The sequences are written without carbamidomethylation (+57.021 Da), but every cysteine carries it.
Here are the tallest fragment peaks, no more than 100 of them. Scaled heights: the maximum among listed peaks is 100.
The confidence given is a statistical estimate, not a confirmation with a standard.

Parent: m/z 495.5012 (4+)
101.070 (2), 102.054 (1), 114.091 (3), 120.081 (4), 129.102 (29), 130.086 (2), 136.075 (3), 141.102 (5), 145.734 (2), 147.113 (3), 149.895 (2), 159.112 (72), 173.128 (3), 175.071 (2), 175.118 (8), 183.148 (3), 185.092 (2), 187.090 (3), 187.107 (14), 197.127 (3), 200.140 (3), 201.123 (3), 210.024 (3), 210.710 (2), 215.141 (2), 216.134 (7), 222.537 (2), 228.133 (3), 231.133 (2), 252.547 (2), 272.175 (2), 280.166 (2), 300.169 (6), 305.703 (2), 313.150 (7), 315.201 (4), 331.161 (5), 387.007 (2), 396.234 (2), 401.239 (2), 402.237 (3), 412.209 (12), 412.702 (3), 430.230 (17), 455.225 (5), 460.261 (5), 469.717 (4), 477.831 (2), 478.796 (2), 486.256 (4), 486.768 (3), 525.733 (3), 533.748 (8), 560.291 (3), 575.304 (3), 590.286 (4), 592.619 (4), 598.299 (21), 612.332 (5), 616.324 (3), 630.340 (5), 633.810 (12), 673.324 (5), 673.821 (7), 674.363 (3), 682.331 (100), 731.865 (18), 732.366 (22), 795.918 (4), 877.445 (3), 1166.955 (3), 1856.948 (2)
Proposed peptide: SVDSKVPSLQDTFDRER
ID confidence: 0.99
Mods: none; Precursor error: +0.1 ppm; Matched intensity: 72%; Bonds covered: 11 of 16; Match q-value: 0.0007; Protein match: Mitochondria-eating protein (SPATA18, Q8TC71); Location: 94-110; Species: Homo sapiens; Precursor neutral mass: 1977.976 Da; Stretches of unproven order: S1-V2, D3-S4, T12-D14, R15-E16
What each peak is: 175.118 = y1; 460.261 = y3; 412.209 = y6 2+; 469.717 = y7 2+; 533.748 = y8 2+; 590.286 = y9 2+; 633.810 = y10 2+; 682.331 = y11 2+; 455.225 = y11 3+; 731.865 = y12 2+; 795.918 = y13 2+; 598.299 = y15 3+; 187.107 = b2; 616.324 = b6; 673.324 = y11-H2O 2+; 673.821 = y11-NH3 2+; 159.112 = a2; 173.128 = int(SL-CO); 185.092 = int(PS); 197.127 = int(VP); 201.123 = int(SL); 216.134 = int(SK); 313.150 = int(DSK-H2O); 315.201 = int(SKV); 331.161 = int(DSK); 430.230 = int(VDSK); 101.070 = Imm-Q; 102.054 = Imm-E; 120.081 = Imm-F; 732.366 = y12 2+ 13C

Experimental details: The sample originates from Homo sapiens. The sample: material: sperm; extract: acid-extracted protamines, gel bands of protamine 1 and 2. The peptides come from proteins digested with trypsin. The mass spectrometer was Orbitrap Fusion Lumos.